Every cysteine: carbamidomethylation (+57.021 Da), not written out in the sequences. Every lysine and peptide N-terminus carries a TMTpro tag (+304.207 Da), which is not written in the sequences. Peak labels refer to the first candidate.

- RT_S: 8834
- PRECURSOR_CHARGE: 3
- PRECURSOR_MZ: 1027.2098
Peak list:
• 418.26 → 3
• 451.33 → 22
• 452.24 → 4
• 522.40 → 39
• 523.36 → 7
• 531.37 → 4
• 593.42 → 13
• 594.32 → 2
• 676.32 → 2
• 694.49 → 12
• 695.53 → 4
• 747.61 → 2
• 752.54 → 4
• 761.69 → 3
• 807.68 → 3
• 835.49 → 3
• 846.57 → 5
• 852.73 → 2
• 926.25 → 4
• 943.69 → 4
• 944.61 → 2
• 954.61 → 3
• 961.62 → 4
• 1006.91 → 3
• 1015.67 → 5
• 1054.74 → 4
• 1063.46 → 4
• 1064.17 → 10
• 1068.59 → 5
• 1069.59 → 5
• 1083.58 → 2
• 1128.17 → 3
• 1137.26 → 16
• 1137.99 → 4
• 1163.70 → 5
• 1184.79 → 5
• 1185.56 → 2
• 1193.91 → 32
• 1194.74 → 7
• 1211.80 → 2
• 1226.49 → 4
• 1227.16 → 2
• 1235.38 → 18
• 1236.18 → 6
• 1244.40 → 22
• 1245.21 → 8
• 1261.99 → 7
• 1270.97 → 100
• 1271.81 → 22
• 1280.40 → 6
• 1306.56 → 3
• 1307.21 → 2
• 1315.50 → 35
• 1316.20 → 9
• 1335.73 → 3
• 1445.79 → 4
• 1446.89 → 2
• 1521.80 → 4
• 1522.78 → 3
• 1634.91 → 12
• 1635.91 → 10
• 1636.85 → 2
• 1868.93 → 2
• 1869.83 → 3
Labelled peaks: {"418.26": "b1", "451.33": "y1", "452.24": "y1 isotope", "522.40": "y2", "523.36": "y2 isotope", "531.37": "b2", "593.42": "y3", "594.32": "y3 isotope", "694.49": "y4", "695.53": "y4 isotope", "747.61": "b4", "752.54": "b12-H2O++", "807.68": "y5", "835.49": "y12-H2O++", "846.57": "b5", "954.61": "y6", "961.62": "b6", "1054.74": "b17-H2O++", "1063.46": "b17++", "1083.58": "y7", "1128.17": "b18-H2O++", "1137.26": "b18++", "1163.70": "b8", "1184.79": "b19-H2O++", "1193.91": "b19++", "1211.80": "y8", "1235.38": "b20-H2O++", "1244.40": "b20++", "1270.97": "b21-H2O++", "1315.50": "b22++", "1335.73": "b10", "1445.79": "y10", "1446.89": "y10 isotope", "1521.80": "b12", "1522.78": "b12 isotope", "1634.91": "b13", "1635.91": "b13 isotope", "1868.93": "b15", "1869.83": "b15 isotope"}
Putative peptide: LISEVDSDGDGEISFQEFLTAAK [firm, 99%]
Elemental formula: C124[13C]14H217N27[15N]4O47
Theoretical neutral mass: 3078.5894 Da
Precursor error: +5.9 ppm
Intensity explained: 77%
Backbone bonds with an ion: 17 of 22
Organism: Homo sapiens
Order taken from the database: S3-E4, S7-D8, G9-D10, G11-E12, S14-F15

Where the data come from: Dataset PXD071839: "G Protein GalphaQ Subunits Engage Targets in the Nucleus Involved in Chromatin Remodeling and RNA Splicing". The sample is from Homo sapiens. Sample conditions: strain: HEK293A; material: cells; extract: streptavidin pulldown of biotinylated proteins; multiplexed conditions: Galphaq(Q209L)-TurboID, Galphaq(wild type)-TurboID, TurboID-CaaX control. Enzymatic digestion was performed using trypsin. Instrument: Orbitrap Fusion (fragmentation by CID). Low-resolution MS/MS; allow 0.5 m/z on fragment masses.